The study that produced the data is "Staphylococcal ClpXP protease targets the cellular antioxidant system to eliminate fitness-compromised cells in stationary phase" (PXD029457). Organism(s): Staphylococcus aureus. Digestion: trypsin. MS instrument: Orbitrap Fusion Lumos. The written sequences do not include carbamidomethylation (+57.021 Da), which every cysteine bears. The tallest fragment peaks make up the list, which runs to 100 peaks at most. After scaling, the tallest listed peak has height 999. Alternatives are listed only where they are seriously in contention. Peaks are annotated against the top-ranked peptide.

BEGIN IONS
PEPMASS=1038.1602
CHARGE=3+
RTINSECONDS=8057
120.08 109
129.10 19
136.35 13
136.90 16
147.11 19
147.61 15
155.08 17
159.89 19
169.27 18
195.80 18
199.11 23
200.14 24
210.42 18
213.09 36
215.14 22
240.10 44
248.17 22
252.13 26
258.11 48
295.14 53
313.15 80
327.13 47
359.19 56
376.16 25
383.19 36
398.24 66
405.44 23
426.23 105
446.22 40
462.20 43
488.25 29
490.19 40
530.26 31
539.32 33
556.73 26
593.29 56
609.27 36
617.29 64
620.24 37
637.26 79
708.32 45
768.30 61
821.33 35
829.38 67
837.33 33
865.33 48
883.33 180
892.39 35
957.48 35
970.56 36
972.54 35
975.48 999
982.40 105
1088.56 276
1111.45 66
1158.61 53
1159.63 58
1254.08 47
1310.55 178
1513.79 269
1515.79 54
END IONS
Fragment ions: y9 (975.48); y10 (1088.56); y14 (1513.79); b7 (883.33); b11 (1310.55); imm F (120.08); int(PTNI) (426.23); b8 (982.40); int(PTN) (313.15); b5 (637.26); b9 (1111.45); int(PGLDFS) (617.29); b6 (768.30); y3 (359.19); y5 (593.29); int(PTN-H2O) (295.14); int(EQ) (258.11); b7-H2O (865.33); b3 (327.13); y6 (708.32); int(EQ-H2O) (240.10); a4 (462.20); y4 (446.22); b4 (490.19); b5-NH3 (620.24); int(PGLD) (383.19); b2 (213.09); y9-H2O (957.48); int(PTNII) (539.32); int(PGLDF) (530.26); y9^2+ (488.25); int(PT) (199.11); y1-H2O (129.10); y1 (147.11)
Leading candidate: PDNYFMDVEQAAFAPTNIIPGLDFSPDK
Chance of being right: 0.99
PTMs: none
Monoisotopic mass: 3111.4536 Da
Share of listed intensity explained: 80%
Cleavages seen: 17 of 27
Protein: Catalase (katA, Q99UE2)
Protein positions: 303-330
Measured neutral mass: 3111.459 Da
Termini: one end was not made by the enzyme
Residues the ladder does not order: P1-D2, Q10-A11, A12-A14, P15-I18, P20-L22, P26-D27